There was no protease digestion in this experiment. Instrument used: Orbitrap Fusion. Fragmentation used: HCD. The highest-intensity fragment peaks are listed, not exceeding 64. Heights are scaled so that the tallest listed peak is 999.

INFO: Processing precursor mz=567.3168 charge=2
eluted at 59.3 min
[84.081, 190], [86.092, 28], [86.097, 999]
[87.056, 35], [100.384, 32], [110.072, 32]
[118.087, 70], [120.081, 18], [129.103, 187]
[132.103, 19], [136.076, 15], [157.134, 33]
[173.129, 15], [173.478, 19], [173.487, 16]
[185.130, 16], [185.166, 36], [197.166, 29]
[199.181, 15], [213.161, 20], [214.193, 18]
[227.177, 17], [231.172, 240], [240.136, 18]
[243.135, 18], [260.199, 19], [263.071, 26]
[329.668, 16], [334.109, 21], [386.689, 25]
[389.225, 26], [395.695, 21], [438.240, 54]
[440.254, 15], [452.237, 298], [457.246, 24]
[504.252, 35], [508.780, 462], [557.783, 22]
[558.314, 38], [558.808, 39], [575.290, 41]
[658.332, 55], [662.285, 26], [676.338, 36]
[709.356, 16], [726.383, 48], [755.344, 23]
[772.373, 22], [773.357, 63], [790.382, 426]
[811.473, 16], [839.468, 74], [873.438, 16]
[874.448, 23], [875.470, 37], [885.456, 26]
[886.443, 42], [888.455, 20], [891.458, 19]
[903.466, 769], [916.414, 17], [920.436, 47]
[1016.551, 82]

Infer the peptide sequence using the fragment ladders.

The precursor's neutral mass is 1132.619 Da, given m/z 567.3168 and charge 2+.

In the b series, reading runs from the N-terminus and begins at a proton (1.007):
b ion 389.225: +388.218 = an unassigned stretch
b ion 504.252: +115.027 = D
b ion 575.290: +71.038 = A
b ion 676.338: +101.048 = T
b ion 790.382: +114.044 = N
b ion 903.466: +113.084 = L/I
b ion 1016.551: +113.085 = L/I
MH+ - H2O - last b ion: 99.06 = V

Sequence with mass gaps: <gap 388.218>DATNLLV. L = Leu or Ile.

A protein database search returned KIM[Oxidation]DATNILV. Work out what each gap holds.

- KIM[Oxidation]: calculated 388.214, observed 388.218
Whole peptide: calculated 1132.616 Da, measured 1132.619.

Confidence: 0.99
Interpreted peaks:
84.081 → imm K-NH3
86.097 → imm L/I
87.056 → imm N
118.087 → y1+
199.181 → int. IL-CO
213.161 → y2-H2O+
214.193 → a2+
227.177 → int. IL
231.172 → y2+
263.071 → int. M[Oxidation]D
329.668 → b6-H2O++
334.109 → int. M[Oxidation]DA
386.689 → b7-H2O++
389.225 → b3+
395.695 → b7++
440.254 → b4-CH4SO+
452.237 → b8++
504.252 → b4+
508.780 → b9++
558.314 → parent-H2O++
558.808 → parent-NH3++
575.290 → b5+
658.332 → b6-H2O+
676.338 → b6+
726.383 → b7-CH4SO+
772.373 → b7-H2O+
773.357 → b7-NH3+
790.382 → b7+
839.468 → b8-CH4SO+
875.470 → a8+
885.456 → b8-H2O+
886.443 → b8-NH3+
903.466 → b8+
1016.551 → b9+